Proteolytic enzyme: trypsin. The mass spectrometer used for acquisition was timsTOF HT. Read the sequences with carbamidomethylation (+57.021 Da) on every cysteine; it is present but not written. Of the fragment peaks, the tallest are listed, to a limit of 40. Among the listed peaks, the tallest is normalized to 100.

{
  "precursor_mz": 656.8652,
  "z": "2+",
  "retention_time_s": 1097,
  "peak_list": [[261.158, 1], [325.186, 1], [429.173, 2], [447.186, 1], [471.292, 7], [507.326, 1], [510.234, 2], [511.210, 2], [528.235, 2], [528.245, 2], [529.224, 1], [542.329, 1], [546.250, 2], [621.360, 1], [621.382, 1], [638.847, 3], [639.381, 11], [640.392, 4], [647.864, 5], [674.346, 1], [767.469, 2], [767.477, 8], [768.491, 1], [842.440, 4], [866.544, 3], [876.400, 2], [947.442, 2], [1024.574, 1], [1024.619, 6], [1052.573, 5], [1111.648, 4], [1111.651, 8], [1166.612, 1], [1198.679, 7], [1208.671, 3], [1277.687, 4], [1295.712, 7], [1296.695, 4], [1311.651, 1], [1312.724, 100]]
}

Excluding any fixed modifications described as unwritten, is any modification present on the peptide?
No, none.

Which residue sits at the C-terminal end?
K, lysine.

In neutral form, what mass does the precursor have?
M = (m/z − 1.00728) × 2 = 1311.716 Da.

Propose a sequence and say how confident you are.
NSSGTVKPAPINK
Chance of being right: 99%

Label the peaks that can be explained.
261.158 is y2 | 325.186 is int. PIN | 429.173 is b5-H2O | 447.186 is b5 | 471.292 is y4 | 528.245 is b6-H2O | 529.224 is b6-NH3 | 542.329 is y5 | 546.250 is b6 | 639.381 is y6 | 647.864 is precursor-H2O(2+) | 674.346 is b7 | 767.477 is y7 | 842.440 is b9 | 866.544 is y8 | 1024.574 is a11 | 1024.619 is y10 | 1052.573 is b11 | 1111.648 is y11 | 1166.612 is b12 | 1198.679 is y12 | 1312.724 is precursor